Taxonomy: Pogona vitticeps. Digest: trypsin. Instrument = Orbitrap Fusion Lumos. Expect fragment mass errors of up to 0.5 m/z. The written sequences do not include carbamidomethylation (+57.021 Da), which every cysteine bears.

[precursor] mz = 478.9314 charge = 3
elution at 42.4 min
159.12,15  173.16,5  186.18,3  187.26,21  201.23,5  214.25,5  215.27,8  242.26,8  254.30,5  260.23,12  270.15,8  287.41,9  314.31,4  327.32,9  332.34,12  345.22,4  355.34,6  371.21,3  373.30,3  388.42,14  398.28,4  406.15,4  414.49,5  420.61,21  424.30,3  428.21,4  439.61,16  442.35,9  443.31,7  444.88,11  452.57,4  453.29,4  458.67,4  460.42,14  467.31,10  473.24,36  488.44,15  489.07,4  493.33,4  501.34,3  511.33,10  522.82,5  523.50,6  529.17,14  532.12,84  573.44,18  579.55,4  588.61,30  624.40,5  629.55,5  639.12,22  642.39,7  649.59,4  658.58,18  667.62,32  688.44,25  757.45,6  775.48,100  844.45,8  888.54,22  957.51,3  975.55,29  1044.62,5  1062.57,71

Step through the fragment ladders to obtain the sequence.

A precursor at m/z 478.9314 with charge 3+ means a neutral mass of 1433.772 Da.

With water plus a proton (19.018) as the starting point, the y ladder from the C-terminus reads:
y 332.34: +313.32 = an unassigned stretch
y 460.42: +128.08 = K/Q
y 573.44: +113.02 = L/I
y 688.44: +115.00 = D
y 775.48: +87.04 = S
y 888.54: +113.06 = L/I
y 1062.57: +174.03 = a mass that would fit S + S
Mass difference, last y ion to MH+: 372.21 = a mass that would fit W + W

Here is the b series, read from the N-terminus and starting from a proton (1.007):
b2 159.12: +158.11 = a gap that could be A + S, or G + T
b3 260.23: +101.11 = T
b4 373.30: +113.07 = L/I

So far the sequence reads <gap 158.11>TL<gap 174.03>LSDL(K/Q)<gap 313.32>, with masses in place of the unread parts. Leu and Ile weigh the same, so both are written L.

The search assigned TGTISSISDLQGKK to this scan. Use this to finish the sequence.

TG accounts for the 158.11 gap (calc. 158.069).
SS accounts for the 174.03 gap (calc. 174.064).
GKK accounts for the 313.32 gap (calc. 313.211).
Peptide mass: 1433.773 Da (calculated).

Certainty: 0.99
Marked peaks: 332.34 -> y3, 460.42 -> y4, 573.44 -> y5, 287.41 -> y5^2, 688.44 -> y6, 775.48 -> y7, 388.42 -> y7^2, 888.54 -> y8, 444.88 -> y8^2, 1062.57 -> y10, 532.12 -> y10^2, 588.61 -> y11^2, 639.12 -> y12^2, 667.62 -> y13^2, 159.12 -> b2, 260.23 -> b3, 373.30 -> b4, 187.26 -> b4^2, 314.31 -> y3-H2O, 757.45 -> y7-H2O, 1044.62 -> y10-H2O, 658.58 -> y13-H2O^2, 242.26 -> b3-H2O, 642.39 -> b7-H2O, 844.45 -> b9-H2O, 442.35 -> y4-H2O or b5-H2O, 488.44 -> y9^2 or b10^2, 975.55 -> y9 or b10, 473.24 -> precursor-H2O^3